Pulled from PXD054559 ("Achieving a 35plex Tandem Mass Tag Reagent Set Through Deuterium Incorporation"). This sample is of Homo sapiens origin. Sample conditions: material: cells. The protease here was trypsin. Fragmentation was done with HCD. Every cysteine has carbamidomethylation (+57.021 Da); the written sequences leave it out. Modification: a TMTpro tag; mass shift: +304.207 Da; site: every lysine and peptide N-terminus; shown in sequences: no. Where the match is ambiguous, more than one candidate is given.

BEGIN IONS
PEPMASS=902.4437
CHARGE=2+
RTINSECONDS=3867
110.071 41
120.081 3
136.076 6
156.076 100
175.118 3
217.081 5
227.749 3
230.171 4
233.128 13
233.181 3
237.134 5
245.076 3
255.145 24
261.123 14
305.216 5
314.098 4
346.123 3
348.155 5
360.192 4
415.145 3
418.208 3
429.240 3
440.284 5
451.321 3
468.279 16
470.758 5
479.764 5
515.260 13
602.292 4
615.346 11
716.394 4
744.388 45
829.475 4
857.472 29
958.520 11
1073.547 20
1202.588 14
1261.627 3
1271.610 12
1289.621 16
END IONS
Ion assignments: 156.076 y1 +H, 255.145 y2 +V, 418.208 y3 +Y, 515.260 y4 +P, 602.292 y5 +S, 468.279 b1 +Y, 615.346 b2 +F, 744.388 b3 +E, 857.472 b4 +I, 958.520 b5 +T, 1073.547 b6 +D, 1202.588 b7 +E, 1289.621 b8 +S, 237.134 y2-H2O, 1271.610 b8-H2O, 440.284 a1, 716.394 a3, 829.475 a4, 1261.627 a8, 217.081 int. TD, 233.128 int. PY-CO, 245.076 int. DE, 261.123 int. PY, 346.123 int. TDE, 348.155 int. SPY, 360.192 int. PYV, 110.071 immonium H, 120.081 immonium F, 136.076 immonium Y, 305.216 whole tag
Interpretation: YFEITDESPYVH (confident)
PTMs: only the fixed ones
Chemical formula: C78[13C]7H119N15[15N]2O26
Calculated mass: 1802.8688 Da
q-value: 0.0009
From protein: Coronin-1C (CORO1C, Q9ULV4)
Protein positions: 292-303
Species: Homo sapiens
Measured neutral mass: 1802.873 Da
Cleavage: one end was not made by the enzyme